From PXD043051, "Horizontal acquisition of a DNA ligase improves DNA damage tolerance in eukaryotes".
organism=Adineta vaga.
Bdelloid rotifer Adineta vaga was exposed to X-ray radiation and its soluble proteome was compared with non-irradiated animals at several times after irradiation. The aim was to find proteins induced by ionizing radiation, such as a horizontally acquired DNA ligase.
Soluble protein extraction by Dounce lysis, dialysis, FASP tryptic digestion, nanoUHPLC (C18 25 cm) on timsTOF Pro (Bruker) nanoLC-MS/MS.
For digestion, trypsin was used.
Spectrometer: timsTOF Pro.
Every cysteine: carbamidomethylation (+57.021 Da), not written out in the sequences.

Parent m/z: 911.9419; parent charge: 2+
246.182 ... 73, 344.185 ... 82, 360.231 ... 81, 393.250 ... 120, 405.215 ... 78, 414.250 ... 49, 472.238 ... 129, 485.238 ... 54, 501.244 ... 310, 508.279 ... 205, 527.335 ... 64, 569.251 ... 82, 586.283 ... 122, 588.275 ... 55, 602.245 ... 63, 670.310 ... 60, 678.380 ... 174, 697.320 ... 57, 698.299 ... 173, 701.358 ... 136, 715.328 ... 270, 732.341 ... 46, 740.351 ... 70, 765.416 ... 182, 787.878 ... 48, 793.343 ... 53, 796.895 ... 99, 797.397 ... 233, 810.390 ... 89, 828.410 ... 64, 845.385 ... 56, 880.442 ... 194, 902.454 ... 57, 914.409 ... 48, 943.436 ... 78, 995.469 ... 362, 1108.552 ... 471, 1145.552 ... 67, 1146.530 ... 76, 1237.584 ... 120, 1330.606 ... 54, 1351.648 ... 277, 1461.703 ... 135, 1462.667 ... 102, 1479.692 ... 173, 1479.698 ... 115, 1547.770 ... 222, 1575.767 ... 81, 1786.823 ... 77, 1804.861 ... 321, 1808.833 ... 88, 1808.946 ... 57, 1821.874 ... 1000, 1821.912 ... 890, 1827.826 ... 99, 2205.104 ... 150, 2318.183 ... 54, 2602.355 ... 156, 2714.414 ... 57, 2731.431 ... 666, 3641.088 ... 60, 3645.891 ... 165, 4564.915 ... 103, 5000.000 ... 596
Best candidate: TELQNELDDSGIDFVK
Match confidence: 0.99
Mods: none
Elemental formula: C78H123N19O31
Intensity explained: 36%
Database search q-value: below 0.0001
Order taken from the database: T1-E2, G11-I12, V15-K16
Peak assignments: 1108.552 y10, 995.469 y9, 1351.648 y12, 715.328 b6, 508.279 y4, 880.442 y8, 765.416 y7, 678.380 y6, 698.299 b6-NH3, 472.238 b4, 586.283 b5, 393.250 y3, 1237.584 y11, 1479.698 y13, 1462.667 y13-NH3, 796.895 y14++, 344.185 b3, 569.251 b5-NH3, 1575.767 y14-NH3, 943.436 b8, 246.182 y2, 740.351 y13++, 828.410 b7, 697.320 b6-H2O, 485.238 internal ELQN